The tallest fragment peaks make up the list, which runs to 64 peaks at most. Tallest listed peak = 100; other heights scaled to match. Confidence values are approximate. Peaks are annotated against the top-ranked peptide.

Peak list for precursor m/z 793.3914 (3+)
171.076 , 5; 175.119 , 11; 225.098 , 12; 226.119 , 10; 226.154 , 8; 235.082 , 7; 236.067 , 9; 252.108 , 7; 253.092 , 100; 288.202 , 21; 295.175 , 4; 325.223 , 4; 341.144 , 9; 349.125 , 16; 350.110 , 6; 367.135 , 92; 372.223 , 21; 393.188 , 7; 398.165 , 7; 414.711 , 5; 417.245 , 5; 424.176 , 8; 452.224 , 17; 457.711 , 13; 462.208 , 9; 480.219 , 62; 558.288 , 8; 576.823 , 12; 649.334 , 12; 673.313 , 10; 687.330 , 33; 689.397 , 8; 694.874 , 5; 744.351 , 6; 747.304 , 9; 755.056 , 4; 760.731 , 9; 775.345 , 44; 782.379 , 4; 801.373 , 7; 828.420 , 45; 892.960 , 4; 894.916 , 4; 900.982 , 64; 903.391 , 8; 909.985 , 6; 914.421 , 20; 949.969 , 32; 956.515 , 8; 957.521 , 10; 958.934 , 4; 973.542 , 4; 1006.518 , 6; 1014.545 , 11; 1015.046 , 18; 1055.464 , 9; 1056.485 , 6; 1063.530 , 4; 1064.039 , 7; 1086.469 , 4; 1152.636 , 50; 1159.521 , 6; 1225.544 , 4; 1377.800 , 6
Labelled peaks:
175.119 → y1
225.098 → a2
226.119 → internal PQ
226.154 → internal PK
235.082 → b2-H2O
252.108 → internal HN
253.092 → b2
325.223 → internal KPV
349.125 → b3-H2O
350.110 → b3-NH3
367.135 → b3
414.711 → y7++
417.245 → y3
452.224 → a4
462.208 → b4-H2O
480.219 → b4
576.823 → y10++
689.397 → y12++
747.304 → internal PQES(ph)PK
760.731 → p-H3PO4+++
828.420 → y7
900.982 → y16-H3PO4++
903.391 → b8-H3PO4
949.969 → y16++
956.515 → y8
957.521 → y17-H3PO4++
1006.518 → y17++
1014.545 → y18-H3PO4++
1015.046 → y18-H3PO4++ iso1
1063.530 → y18++
1064.039 → y18++ iso1
1152.636 → y10
Best match: DHNIPQES(ph)PKPVKPQGELER (0.85); alternatively none of these (0.15)
Mods: phosphorylation on S8; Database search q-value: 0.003; Protein: Myosin-10 (Myh10, Q5SV64); Location: 207-226; Species: Mus musculus; Neutral mass: 2377.152 Da; Order taken from the database: D1-H2, P5-S8, P9-K10, P11-V12, P14-E17, L18-E19

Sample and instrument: The sample analysed here came from Mus musculus. Conditions of this sample: material: whole brain lysate immunoprecipitate; treatment: anti-Gαo IP, GDP; dose: 100 µM nucleotide; extract: gel plug in-gel tryptic digest. The peptides come from proteins digested with trypsin. The mass spectrometer was Q Exactive Plus.